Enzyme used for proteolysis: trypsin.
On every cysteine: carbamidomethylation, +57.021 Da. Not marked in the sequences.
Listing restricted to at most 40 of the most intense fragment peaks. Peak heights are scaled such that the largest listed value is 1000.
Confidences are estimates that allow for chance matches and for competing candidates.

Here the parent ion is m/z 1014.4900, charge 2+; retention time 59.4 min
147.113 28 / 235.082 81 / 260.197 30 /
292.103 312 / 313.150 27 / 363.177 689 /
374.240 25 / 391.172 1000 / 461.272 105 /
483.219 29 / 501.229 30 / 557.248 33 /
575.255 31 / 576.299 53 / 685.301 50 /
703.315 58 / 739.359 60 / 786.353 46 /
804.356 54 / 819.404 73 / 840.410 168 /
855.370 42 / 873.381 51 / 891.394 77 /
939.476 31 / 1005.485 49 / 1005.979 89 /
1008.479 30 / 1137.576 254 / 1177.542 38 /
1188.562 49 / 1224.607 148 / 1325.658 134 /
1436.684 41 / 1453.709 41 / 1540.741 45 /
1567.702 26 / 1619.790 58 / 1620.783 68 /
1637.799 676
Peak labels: 147.11 = y1 +K, 260.20 = y2 +L, 374.24 = y3 +N, 461.27 = y4 +S, 576.30 = y5 +D, 739.36 = y6 +Y, 840.41 = y7 +T, 939.48 = y8 +V, 1137.58 = y10 +PT, 1224.61 = y11 +S, 1325.66 = y12 +T, 1453.71 = y13 +Q, 1540.74 = y14 +S, 1637.80 = y15 +P, 819.40 = y15^2+, 235.08 = b2 +HN(-nh3), 292.10 = b3 +G, 391.17 = b4 +V, 575.26 = b6 +PS, 703.32 = b7 +Q, 804.36 = b8 +T, 891.39 = b9 +S, 1188.56 = b12 +PTV, 1567.70 = b15 +TYD, 1436.68 = y13-17, 1619.79 = y15-18, 1620.78 = y15-17, 557.25 = b6-18, 685.30 = b7-18, 786.35 = b8-18, 873.38 = b9-18, 363.18 = a4, 1005.49 = parent-18^2+, 1005.98 = parent-17^2+, 313.15 = int PSQ, 501.23 = int PSQTS
Candidates, best first:
#1 HN(-nh3)GVPSQTSPTVTYDSNLK (prob. 75%)
Neutral mass: 2026.965 Da